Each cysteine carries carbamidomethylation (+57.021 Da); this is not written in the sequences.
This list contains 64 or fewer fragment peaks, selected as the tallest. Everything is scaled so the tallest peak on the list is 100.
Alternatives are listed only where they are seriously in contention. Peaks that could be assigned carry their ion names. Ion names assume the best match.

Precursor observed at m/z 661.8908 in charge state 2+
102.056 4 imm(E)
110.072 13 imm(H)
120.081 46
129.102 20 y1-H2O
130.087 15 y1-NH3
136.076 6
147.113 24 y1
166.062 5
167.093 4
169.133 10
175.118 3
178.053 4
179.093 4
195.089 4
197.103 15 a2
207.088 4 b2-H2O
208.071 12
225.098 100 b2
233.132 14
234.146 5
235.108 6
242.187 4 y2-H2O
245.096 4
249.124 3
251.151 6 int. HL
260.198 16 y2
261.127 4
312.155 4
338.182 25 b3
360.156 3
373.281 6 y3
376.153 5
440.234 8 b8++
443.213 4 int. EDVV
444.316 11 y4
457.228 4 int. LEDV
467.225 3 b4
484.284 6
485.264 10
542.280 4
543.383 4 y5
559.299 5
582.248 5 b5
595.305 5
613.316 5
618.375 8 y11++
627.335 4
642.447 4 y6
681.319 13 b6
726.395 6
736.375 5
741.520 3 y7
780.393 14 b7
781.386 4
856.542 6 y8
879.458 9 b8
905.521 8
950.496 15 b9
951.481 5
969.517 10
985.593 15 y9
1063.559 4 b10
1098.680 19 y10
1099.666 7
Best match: SHLEDVVVALLK
Confidence: almost certain
Modified residues: none
Elemental formula: C60H103N15O18
Backbone bonds with an ion: 11 of 11
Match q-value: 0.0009
Precursor neutral mass: 1321.767 Da
Stretches of unproven order: none

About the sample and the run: The study develops a proteomic LC-MS/MS workflow and a database of species-specific peptides to identify beef, pork, chicken, lamb and other species in raw, processed and cooked meat products for fraud detection. Only one run, a meat mixture, is in this dataset. Protein cleavage by trypsin. The measurements used Q Exactive as the mass spectrometer and HCD for fragmentation.